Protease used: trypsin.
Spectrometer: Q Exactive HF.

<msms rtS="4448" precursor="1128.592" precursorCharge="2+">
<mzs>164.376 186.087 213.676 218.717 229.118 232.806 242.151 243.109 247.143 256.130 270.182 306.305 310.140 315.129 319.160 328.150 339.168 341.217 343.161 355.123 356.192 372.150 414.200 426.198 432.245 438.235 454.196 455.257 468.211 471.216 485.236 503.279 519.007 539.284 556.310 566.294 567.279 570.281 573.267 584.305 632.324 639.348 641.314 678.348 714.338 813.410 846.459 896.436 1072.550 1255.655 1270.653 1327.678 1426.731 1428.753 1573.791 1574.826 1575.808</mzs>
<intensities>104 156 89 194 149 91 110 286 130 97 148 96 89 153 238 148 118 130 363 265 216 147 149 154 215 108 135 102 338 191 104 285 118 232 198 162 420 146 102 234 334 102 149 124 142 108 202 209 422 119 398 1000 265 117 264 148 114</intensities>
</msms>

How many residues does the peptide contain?
The peptide is 22 residues long.

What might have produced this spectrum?
VENAGIVFVGPTPETIEALGDK
Confidence: 99%
Not ruled out: nothing close

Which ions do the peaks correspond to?
ion	m/z
int. NA	186.087
b2	229.118
int. AGI	242.151
int. NAG	243.109
int. VF	247.143
int. GPT	256.130
int. GIV	270.182
int. TPE-H2O	310.140
int. ENA	315.129
y3	319.160
int. TPE	328.150
int. AGIV	341.217
b3	343.161
int. NAGI	356.192
int. ENAG	372.150
b4	414.200
y4	432.245
b5-NH3	454.196
b5	471.216
y5	503.279
a6	556.310
b6-H2O	566.294
b6-NH3	567.279
int. PETIE	570.281
b6	584.305
y6	632.324
int. PETIEA	641.314
b8-NH3	813.410
y8	846.459
y10	1072.550
y12	1270.653
y13	1327.678
y14	1426.731
y15	1573.791

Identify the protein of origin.
Pyruvate carboxylase (KXV57_001557, A0A8H4IDC9), residues 138 to 159.